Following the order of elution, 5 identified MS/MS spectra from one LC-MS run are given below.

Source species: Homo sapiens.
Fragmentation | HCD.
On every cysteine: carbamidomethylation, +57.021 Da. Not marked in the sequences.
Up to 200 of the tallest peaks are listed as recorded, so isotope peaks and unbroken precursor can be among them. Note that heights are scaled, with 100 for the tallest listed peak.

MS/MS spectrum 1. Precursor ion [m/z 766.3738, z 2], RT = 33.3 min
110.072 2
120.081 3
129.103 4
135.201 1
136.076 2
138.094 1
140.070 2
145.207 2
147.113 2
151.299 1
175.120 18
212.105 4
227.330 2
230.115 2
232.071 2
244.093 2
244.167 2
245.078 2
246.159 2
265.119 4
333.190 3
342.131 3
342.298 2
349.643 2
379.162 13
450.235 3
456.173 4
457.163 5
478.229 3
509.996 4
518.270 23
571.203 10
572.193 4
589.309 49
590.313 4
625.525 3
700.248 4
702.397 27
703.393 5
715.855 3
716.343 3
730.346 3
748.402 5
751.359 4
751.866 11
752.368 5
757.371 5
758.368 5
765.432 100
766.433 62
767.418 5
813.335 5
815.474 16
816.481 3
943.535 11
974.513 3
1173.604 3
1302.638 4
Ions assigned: {"175.120": "y1 +R", "246.159": "y2 +A", "333.190": "y3 +S", "518.270": "y5 +GQ", "589.309": "y6 +A", "702.397": "y7 +I", "815.474": "y8 +L", "943.535": "y9 +Q", "1173.604": "y11 +DD", "1302.638": "y12 +E", "230.115": "b2 +QT", "212.105": "b2-H2O", "342.131": "b3-NH3", "456.173": "b4-H2O", "457.163": "b4-NH3", "571.203": "b5-H2O", "572.193": "b5-NH3", "700.248": "b6-NH3", "813.335": "b7-NH3", "757.371": "precursor-H2O++", "244.093": "internal DQ", "245.078": "internal ED", "590.313": "y6 isotope", "816.481": "y8 isotope"}
ID: QTEDDQLIAGQSAR (99%)
Error: +3.7 ppm | Explained intensity: 43% | Residues whose order the peaks leave open: Q1-T2, G10-Q11

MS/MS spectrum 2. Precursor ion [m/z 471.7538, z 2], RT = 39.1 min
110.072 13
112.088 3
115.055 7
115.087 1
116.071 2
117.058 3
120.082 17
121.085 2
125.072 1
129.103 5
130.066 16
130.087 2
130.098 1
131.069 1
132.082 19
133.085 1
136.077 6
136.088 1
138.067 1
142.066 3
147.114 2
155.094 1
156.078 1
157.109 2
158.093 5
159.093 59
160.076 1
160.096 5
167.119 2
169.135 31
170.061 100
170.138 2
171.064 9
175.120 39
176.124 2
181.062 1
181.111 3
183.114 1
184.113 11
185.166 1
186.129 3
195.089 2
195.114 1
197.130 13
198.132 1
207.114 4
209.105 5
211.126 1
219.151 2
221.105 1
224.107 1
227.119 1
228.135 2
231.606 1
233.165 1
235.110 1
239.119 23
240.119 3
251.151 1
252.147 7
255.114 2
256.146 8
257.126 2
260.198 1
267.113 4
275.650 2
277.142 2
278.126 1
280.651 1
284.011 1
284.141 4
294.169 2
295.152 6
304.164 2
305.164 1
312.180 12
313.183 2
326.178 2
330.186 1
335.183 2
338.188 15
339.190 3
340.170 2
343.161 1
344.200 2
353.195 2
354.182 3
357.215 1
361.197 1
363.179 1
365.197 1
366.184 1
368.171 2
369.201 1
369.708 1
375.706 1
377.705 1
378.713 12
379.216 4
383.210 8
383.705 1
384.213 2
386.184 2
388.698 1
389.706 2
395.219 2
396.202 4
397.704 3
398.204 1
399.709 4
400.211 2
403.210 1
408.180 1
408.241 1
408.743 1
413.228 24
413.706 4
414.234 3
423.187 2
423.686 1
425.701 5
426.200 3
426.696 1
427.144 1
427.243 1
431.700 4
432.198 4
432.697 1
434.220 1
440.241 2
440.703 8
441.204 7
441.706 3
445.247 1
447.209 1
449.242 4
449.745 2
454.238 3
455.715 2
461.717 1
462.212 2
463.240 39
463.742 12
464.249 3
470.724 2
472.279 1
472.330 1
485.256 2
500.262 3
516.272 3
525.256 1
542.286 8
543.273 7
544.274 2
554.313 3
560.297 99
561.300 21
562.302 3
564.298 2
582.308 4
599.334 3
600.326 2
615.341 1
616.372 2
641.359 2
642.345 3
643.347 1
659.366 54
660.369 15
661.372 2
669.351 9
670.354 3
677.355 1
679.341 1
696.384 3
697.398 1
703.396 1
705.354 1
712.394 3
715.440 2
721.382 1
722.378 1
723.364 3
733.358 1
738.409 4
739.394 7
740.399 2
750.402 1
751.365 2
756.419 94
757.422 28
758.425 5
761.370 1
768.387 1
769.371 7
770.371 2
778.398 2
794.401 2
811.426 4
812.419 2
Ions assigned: {"175.120": "y1 +R", "312.180": "y2 +H", "413.228": "y3 +T", "560.297": "y4 +F", "280.651": "y4++", "659.366": "y5 +V", "330.186": "y5++", "756.419": "y6 +P", "378.713": "y6++", "284.141": "b2 +WP", "383.210": "b3 +V", "768.387": "b6 +FTH", "157.109": "y1-H2O", "158.093": "y1-NH3", "294.169": "y2-H2O", "295.152": "y2-NH3", "395.219": "y3-H2O", "396.202": "y3-NH3", "542.286": "y4-H2O", "543.273": "y4-NH3", "641.359": "y5-H2O", "642.345": "y5-NH3", "738.409": "y6-H2O", "739.394": "y6-NH3", "369.708": "y6-H2O++", "365.197": "b3-H2O", "256.146": "a2", "463.240": "precursor-NH3++", "169.135": "internal PV-CO", "197.130": "internal PV", "344.200": "internal PVF", "368.171": "internal FTH-H2O", "386.184": "internal FTH", "445.247": "internal PVFT", "485.256": "internal VFTH", "582.308": "internal PVFTH", "110.072": "imm. H", "112.088": "imm. R-NH3", "120.082": "imm. F", "159.093": "imm. W", "121.085": "imm. F isotope", "160.096": "imm. W isotope", "170.138": "internal PV-CO isotope", "176.124": "y1 isotope", "198.132": "internal PV isotope", "313.183": "y2 isotope", "379.216": "y6++ isotope", "384.213": "b3 isotope", "414.234": "y3 isotope", "463.742": "precursor-NH3++ isotope", "544.274": "y4-NH3 isotope", "561.300": "y4 isotope", "562.302": "y4 2nd isotope", "643.347": "y5-NH3 isotope", "660.369": "y5 isotope", "661.372": "y5 2nd isotope", "740.399": "y6-NH3 isotope", "757.422": "y6 isotope", "758.425": "y6 2nd isotope"}
ID: WPVFTHR (99%)
Error: +6.2 ppm | Explained intensity: 59% | Residues whose order the peaks leave open: none

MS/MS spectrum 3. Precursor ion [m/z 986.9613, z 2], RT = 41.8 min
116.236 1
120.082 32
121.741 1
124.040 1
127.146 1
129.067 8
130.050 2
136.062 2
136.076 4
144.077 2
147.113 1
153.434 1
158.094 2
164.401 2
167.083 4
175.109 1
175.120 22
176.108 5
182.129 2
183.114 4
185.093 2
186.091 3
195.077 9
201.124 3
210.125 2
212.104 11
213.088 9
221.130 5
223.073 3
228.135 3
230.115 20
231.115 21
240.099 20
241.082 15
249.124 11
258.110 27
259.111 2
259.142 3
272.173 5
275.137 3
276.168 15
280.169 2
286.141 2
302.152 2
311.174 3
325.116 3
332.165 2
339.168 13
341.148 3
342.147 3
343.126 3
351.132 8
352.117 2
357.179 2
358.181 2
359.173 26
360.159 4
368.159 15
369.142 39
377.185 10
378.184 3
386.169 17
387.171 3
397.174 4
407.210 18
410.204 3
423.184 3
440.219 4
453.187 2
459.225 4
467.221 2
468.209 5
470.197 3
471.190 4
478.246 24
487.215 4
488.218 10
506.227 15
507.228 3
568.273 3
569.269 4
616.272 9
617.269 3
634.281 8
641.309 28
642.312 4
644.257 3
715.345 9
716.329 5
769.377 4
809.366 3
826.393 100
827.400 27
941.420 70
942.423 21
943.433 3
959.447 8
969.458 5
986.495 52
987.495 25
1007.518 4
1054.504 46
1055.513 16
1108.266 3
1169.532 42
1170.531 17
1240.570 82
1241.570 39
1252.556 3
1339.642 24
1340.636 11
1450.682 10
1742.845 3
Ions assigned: {"175.120": "y1 +R", "276.168": "y2 +T", "407.210": "y3 +M", "478.246": "y4 +A", "641.309": "y5 +Y", "769.377": "y6 +Q", "826.393": "y7 +G", "941.420": "y8 +D", "1054.504": "y9 +I", "1169.532": "y10 +D", "1240.570": "y11 +A", "1339.642": "y12 +V", "249.124": "b2 +FT", "377.185": "b3 +Q", "506.227": "b4 +E", "634.281": "b5 +Q", "158.094": "y1-NH3", "259.142": "y2-NH3", "809.366": "y7-NH3", "1450.682": "y13-NH3", "231.115": "b2-H2O", "359.173": "b3-H2O", "360.159": "b3-NH3", "488.218": "b4-H2O", "616.272": "b5-H2O", "715.345": "b6-H2O", "716.329": "b6-NH3", "221.130": "a2", "212.104": "internal TQ-H2O", "228.135": "internal QV", "230.115": "internal TQ", "240.099": "internal QE-H2O", "258.110": "internal QE", "286.141": "internal VAD", "339.168": "internal EQV-H2O", "357.179": "internal EQV", "368.159": "internal QEQ-H2O", "386.169": "internal QEQ", "487.215": "internal TQEQ", "120.082": "imm. F", "136.076": "imm. Y", "259.111": "internal QE isotope", "387.171": "internal QEQ isotope", "507.228": "b4 isotope", "642.312": "y5 isotope", "827.400": "y7 isotope", "942.423": "y8 isotope", "943.433": "y8 2nd isotope", "1055.513": "y9 isotope", "1170.531": "y10 isotope", "1241.570": "y11 isotope", "1340.636": "y12 isotope"}
ID: FTQEQVADIDGQYAMTR (99%)
Error: +4.3 ppm | Explained intensity: 75% | Residues whose order the peaks leave open: F1-T2

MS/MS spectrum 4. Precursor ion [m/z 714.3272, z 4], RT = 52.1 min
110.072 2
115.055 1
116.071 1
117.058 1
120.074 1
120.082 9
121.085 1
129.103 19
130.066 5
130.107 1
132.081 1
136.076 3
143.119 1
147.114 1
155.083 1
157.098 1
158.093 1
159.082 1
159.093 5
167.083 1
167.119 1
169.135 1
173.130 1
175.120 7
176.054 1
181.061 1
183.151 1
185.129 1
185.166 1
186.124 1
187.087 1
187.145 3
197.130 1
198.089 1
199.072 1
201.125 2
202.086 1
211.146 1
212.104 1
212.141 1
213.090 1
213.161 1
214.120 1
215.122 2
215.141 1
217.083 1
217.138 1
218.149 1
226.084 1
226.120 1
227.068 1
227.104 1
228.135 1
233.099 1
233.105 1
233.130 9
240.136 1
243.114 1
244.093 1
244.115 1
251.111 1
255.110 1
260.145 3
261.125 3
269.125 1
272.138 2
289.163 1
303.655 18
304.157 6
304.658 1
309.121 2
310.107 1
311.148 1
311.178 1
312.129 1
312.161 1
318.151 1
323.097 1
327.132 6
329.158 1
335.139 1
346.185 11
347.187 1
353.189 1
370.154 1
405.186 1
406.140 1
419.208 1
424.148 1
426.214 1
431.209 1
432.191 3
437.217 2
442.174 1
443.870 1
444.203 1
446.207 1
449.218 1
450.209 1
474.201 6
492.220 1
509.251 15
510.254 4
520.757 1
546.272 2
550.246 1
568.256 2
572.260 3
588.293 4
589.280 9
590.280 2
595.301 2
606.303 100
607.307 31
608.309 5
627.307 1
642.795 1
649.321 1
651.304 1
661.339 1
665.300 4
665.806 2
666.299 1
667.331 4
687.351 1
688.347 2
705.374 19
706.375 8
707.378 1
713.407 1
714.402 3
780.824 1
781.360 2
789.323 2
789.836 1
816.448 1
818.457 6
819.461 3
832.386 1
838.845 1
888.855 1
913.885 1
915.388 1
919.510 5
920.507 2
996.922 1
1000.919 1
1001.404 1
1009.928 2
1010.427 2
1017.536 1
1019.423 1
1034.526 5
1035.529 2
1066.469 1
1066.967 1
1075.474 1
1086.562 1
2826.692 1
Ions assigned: {"175.120": "y1 +R", "289.163": "y2 +N", "346.185": "y3 +G", "509.251": "y4 +Y", "606.303": "y5 +P", "303.655": "y5++", "705.374": "y6 +V", "353.189": "y6++", "818.457": "y7 +L", "919.510": "y8 +T", "1034.526": "y9 +D", "789.836": "b12++", "1075.474": "b17++", "158.093": "y1-NH3", "272.138": "y2-NH3", "329.158": "y3-NH3", "492.220": "y4-NH3", "589.280": "y5-NH3", "688.347": "y6-NH3", "1009.928": "b16-H2O++", "1066.469": "b17-H2O++", "169.135": "internal VP-CO", "185.166": "internal LV-CO", "186.124": "internal VN-CO", "187.145": "internal TL-CO", "197.130": "internal VP", "199.072": "internal DT-H2O", "213.161": "internal LV", "214.120": "internal VN", "215.141": "internal TL", "217.083": "internal DT", "233.130": "internal PY-CO", "244.093": "internal QD", "261.125": "internal PY", "335.139": "internal YGN", "432.191": "internal PYGN", "437.217": "internal PTHT", "110.072": "imm. H", "120.082": "imm. F", "136.076": "imm. Y", "159.093": "imm. W", "121.085": "imm. F isotope", "304.157": "y5++ isotope", "304.658": "y5++ 2nd isotope", "347.187": "y3 isotope", "510.254": "y4 isotope", "590.280": "y5-NH3 isotope", "607.307": "y5 isotope", "608.309": "y5 2nd isotope", "706.375": "y6 isotope", "707.378": "y6 2nd isotope", "819.461": "y7 isotope", "920.507": "y8 isotope", "1010.427": "b16-H2O++ isotope", "1035.529": "y9 isotope", "1066.967": "b17-H2O++ isotope"}
ID: KPTHTM(+15.99)VNCWFCNQDTLVPYGNR (90%)
Error: +0.4 ppm | Explained intensity: 71% | Residues whose order the peaks leave open: K1-C12, N13-Q14

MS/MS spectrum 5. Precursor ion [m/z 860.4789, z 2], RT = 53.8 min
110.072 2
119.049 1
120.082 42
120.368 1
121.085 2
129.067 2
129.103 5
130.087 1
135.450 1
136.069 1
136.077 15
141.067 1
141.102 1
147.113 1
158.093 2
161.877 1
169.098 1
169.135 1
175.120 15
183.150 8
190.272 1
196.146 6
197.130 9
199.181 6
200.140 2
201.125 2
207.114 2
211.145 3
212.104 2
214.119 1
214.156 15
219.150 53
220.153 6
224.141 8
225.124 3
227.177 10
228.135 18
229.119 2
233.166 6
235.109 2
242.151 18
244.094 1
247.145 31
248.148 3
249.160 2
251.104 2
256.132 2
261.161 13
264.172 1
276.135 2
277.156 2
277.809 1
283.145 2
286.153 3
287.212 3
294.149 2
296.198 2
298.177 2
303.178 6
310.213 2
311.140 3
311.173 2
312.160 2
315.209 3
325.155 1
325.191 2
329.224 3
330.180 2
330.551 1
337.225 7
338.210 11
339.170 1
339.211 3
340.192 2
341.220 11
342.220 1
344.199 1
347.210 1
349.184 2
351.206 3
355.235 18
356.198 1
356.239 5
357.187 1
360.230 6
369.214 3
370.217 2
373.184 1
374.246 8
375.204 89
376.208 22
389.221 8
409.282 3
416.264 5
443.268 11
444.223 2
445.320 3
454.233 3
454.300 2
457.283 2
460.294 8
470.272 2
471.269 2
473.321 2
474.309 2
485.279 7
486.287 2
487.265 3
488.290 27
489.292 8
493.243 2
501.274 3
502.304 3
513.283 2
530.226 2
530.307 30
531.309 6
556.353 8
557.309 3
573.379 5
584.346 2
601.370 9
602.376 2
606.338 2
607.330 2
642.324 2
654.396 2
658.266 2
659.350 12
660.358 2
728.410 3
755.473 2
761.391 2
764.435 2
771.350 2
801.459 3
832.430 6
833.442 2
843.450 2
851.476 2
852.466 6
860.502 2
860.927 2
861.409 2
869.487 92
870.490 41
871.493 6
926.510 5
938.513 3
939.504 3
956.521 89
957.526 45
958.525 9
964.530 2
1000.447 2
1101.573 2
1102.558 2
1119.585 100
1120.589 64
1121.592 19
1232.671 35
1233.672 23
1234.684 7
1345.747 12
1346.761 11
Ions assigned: {"175.120": "y1 +R", "303.178": "y2 +Q", "416.264": "y3 +I", "530.307": "y4 +N", "659.350": "y5 +E", "869.487": "y7 +PI", "956.521": "y8 +S", "1119.585": "y9 +Y", "1232.671": "y10 +L", "1345.747": "y11 +L", "247.145": "b2 +FV", "375.204": "b3 +Q", "488.290": "b4 +L", "601.370": "b5 +L", "764.435": "b6 +Y", "851.476": "b7 +S", "158.093": "y1-NH3", "286.153": "y2-NH3", "513.283": "y4-NH3", "642.324": "y5-NH3", "852.466": "y7-NH3", "938.513": "y8-H2O", "1101.573": "y9-H2O", "1102.558": "y9-NH3", "728.410": "y12-H2O++", "584.346": "b5-NH3", "219.150": "a2", "347.210": "a3", "460.294": "a4", "573.379": "a5", "183.150": "internal PI-CO", "199.181": "internal LL-CO", "200.140": "internal VQ-CO", "211.145": "internal PI", "214.156": "internal QL-CO", "227.177": "internal LL", "228.135": "internal VQ", "242.151": "internal QL", "244.094": "internal EN", "249.160": "internal LY-CO", "251.104": "internal YS", "277.156": "internal LY", "298.177": "internal SPI", "341.220": "internal VQL", "355.235": "internal QLL", "454.233": "internal PIEN", "120.082": "imm. F", "136.077": "imm. Y", "121.085": "imm. F isotope", "220.153": "a2 isotope", "248.148": "b2 isotope", "356.239": "internal QLL isotope", "376.208": "b3 isotope", "489.292": "b4 isotope", "531.309": "y4 isotope", "602.376": "b5 isotope", "660.358": "y5 isotope", "870.490": "y7 isotope", "871.493": "y7 2nd isotope", "957.526": "y8 isotope", "958.525": "y8 2nd isotope", "1120.589": "y9 isotope", "1121.592": "y9 2nd isotope", "1233.672": "y10 isotope", "1234.684": "y10 2nd isotope", "1346.761": "y11 isotope"}
ID: FVQLLYSPIENIQR (99%)
Error: +4.5 ppm | Explained intensity: 80% | Residues whose order the peaks leave open: F1-V2, P8-I9